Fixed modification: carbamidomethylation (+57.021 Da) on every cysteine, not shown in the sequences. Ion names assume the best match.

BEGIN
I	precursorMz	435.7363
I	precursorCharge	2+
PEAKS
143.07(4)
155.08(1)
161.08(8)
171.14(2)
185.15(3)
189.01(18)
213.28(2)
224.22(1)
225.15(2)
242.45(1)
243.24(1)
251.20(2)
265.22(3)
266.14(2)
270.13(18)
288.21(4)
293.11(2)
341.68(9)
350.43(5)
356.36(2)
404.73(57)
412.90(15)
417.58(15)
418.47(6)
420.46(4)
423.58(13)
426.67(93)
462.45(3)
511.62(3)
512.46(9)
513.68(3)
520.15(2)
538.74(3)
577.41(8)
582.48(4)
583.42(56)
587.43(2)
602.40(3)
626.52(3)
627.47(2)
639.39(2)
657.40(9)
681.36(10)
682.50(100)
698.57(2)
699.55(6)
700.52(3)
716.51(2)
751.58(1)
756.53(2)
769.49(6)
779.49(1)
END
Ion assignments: 682.50 y6 | 426.67 prec-H2O^2 | 583.42 y5 | 189.01 b2 | 270.13 b3-H2O | 512.46 y4 | 341.68 y6^2 | 161.08 a2 | 769.49 y7 | 288.21 b3 | 587.43 b6 | 171.14 b2-H2O
Putative peptide: TSVADIEK(+8)
Conf.: near certain, 99%
Protein match: Ribosome-recycling factor (frr, A6QGF9)
Residues: 72-79
Taxon: Staphylococcus aureus
Observed mass: 869.458 Da

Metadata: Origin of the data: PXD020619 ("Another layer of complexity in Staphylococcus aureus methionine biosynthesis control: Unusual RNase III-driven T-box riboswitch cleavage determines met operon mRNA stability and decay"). Sampled organism(s): Staphylococcus aureus subsp. aureus str. Newman. The digestion used trypsin. Fragments were measured at unit resolution, so match them within 0.5 m/z.